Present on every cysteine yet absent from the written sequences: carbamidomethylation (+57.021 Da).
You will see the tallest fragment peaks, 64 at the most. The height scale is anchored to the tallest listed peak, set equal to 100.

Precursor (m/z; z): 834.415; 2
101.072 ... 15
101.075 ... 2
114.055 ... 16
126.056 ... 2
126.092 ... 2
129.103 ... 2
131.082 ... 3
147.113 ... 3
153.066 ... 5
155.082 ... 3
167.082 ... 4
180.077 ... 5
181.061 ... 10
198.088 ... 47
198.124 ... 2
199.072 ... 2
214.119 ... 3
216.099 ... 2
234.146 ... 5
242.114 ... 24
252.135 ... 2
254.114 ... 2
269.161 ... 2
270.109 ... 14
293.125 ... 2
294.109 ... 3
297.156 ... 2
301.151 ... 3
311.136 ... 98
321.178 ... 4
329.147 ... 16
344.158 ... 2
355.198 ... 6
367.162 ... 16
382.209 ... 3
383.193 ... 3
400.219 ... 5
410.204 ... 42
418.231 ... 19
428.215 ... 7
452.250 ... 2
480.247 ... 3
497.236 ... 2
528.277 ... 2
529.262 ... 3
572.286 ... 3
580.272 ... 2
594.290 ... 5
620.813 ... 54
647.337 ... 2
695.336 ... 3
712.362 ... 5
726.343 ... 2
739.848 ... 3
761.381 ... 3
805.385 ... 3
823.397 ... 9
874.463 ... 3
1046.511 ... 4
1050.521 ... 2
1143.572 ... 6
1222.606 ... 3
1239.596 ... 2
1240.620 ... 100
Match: [Acetyl]-AQSVPPGDINTQPSSK (0.99)
Modifications: acetylation on the N-terminus
Molecular formula: C70H114N20O27
Monoisotopic mass: 1666.8162 Da
Protein: Major sperm protein (Bm5393, A0A0J9XQ06)
Position in protein: 2-17
Protein's organism: Brugia malayi
Residues the ladder does not order: G7-D8, T11-Q12
Assignments:
ion	m/z
y1	147.11
y2	234.15
y3	321.18
y4	418.23
y6	647.34
y7	761.38
y8	874.46
y10	1046.51
y11	1143.57
y11(2+)	572.29
y12	1240.62
y12(2+)	620.81
b1	114.06
b2	242.11
b3	329.15
b4	428.22
y1-H2O	129.10
y4-H2O	400.22
y5-H2O	528.28
y5-NH3	529.26
y12-H2O	1222.61
b3-H2O	311.14
b4-H2O	410.20
a2	214.12
a3	301.15
PG internal	155.08
QS-H2O internal	198.09
QS internal	216.10
PPG internal	252.14
PGD internal	270.11
NTQ internal	344.16
PPGD internal	367.16
PGDI internal	383.19
PPGDI internal	480.25
PGDIN internal	497.24
PPGDIN internal	594.29
Imm-Q	101.07

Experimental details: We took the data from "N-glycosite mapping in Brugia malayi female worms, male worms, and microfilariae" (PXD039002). Sample from Brugia malayi. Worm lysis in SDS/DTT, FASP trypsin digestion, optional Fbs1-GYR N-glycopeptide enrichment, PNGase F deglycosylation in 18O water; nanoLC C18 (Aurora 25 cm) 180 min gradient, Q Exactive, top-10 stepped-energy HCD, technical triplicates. Digested with trypsin. The peptides were measured on Q Exactive.